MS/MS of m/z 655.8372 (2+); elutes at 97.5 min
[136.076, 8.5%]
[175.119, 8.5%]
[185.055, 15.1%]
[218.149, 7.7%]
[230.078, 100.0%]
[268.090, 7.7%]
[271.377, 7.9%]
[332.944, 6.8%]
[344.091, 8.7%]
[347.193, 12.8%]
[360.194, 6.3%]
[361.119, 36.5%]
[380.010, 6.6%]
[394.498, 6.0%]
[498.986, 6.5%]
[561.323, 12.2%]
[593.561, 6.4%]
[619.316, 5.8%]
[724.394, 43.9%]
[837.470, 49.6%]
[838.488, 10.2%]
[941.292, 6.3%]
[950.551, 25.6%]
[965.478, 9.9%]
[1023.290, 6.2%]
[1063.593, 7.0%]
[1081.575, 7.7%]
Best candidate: DNMLLYTIEAK (confident)
Mods: none; Monoisotopic mass: 1309.6588 Da; Error: +0.8 ppm; Protein: Uncharacterized protein (RvY_06258-1, A0A1D1UXY1); Residues: 268-278; Order taken from the database: D1-N2, T7-I8, A10-K11
Ions assigned:
* 218.149 = y2
* 347.193 = y3
* 561.323 = y5
* 724.394 = y6
* 837.470 = y7
* 950.551 = y8
* 1081.575 = y9
* 230.078 = b2
* 361.119 = b3
* 1063.593 = y9-H2O
* 344.091 = b3-NH3
* 136.076 = imm(Y)

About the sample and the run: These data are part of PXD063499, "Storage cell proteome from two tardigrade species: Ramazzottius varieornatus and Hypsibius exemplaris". The study's record names Ramazzottius varieornatus and Hypsibius exemplaris. The sample: material: storage cells; treatment: starved 48 h. Protein cleavage by trypsin. The mass spectrometer used was Orbitrap Exploris 480, with HCD as the fragmentation method.